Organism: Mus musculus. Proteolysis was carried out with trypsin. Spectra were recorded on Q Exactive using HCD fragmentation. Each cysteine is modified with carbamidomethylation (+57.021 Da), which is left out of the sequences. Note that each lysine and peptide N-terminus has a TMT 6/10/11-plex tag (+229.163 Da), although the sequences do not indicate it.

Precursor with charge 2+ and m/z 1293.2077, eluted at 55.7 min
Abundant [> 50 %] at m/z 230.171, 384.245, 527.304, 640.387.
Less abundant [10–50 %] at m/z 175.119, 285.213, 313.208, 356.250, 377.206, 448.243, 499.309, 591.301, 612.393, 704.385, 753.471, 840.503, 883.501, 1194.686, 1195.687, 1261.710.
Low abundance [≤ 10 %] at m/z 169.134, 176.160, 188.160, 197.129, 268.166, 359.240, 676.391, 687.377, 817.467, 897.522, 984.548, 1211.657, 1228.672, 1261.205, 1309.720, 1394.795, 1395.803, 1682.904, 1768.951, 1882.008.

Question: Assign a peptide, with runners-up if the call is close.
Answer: M[Oxidation]AE[Methyl]ILSGTETVPLTPVAQEALR
Estimated confidence: very likely

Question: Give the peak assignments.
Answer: y1 at 175.119, y3 at 359.240, y6 at 687.377, y8 at 883.501, y9 at 984.548, y11 at 1194.686, y13 at 1394.795, y17 at 1768.951, b1 at 377.206, b2 at 448.243, b3 at 591.301, b4 at 704.385, b5 at 817.467, b2-CH4SO at 384.245, b3-CH4SO at 527.304, b4-CH4SO at 640.387, b5-CH4SO at 753.471, b6-CH4SO at 840.503, b7-CH4SO at 897.522, a4 at 676.391, prec-CH4SO++ at 1261.205, int PVA at 268.166, cleaved tag at 230.171, y11 isotope at 1195.687, prec-CH4SO++ isotope at 1261.710, y13 isotope at 1395.803

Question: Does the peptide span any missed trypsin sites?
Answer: It has none.